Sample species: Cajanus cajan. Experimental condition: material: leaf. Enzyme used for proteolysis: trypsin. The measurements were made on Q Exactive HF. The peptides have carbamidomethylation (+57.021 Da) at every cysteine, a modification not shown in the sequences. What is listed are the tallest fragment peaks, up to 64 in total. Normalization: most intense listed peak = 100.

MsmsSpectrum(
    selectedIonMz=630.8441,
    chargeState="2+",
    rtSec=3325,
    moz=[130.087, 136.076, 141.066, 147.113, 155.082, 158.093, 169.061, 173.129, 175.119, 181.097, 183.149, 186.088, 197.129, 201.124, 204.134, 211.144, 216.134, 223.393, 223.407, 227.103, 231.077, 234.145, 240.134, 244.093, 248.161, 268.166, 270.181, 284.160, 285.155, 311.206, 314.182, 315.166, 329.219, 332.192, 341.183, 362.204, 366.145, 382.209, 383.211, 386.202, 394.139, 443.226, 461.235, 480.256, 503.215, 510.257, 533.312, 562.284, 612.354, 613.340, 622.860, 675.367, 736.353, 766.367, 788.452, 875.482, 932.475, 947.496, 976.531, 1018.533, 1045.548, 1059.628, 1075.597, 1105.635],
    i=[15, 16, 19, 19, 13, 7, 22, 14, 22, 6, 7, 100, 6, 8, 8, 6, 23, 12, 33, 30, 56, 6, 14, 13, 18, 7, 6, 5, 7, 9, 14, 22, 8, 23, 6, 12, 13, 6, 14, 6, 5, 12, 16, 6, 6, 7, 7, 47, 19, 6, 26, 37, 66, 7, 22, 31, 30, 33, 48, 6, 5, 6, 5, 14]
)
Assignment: ANVTSIITEQGK [secure]
Formula: C53H93N15O20
Calculated monoisotopic mass: 1259.6721 Da
Precursor mass error: +1.2 ppm
Source protein: prolycopene isomerase (KK1_028792, A0A151S3W5)
Residues: 338-349
Organism: Cajanus cajan
Order not shown by the fragments: A1-N2
Fragment assignments: y1 147.113; y2 204.134; y3 332.192; y4 461.235; y5 562.284; y6 675.367; y7 788.452; y8 875.482; y9 976.531; y10 1075.597; b2 186.088; b3 285.155; b4 386.202; y1-17 130.087; y3-18 314.182; y3-17 315.166; y4-18 443.226; y9-17^2+ 480.256; b2-17 169.061; a2 158.093; int. VT-28 173.129; int. VT 201.124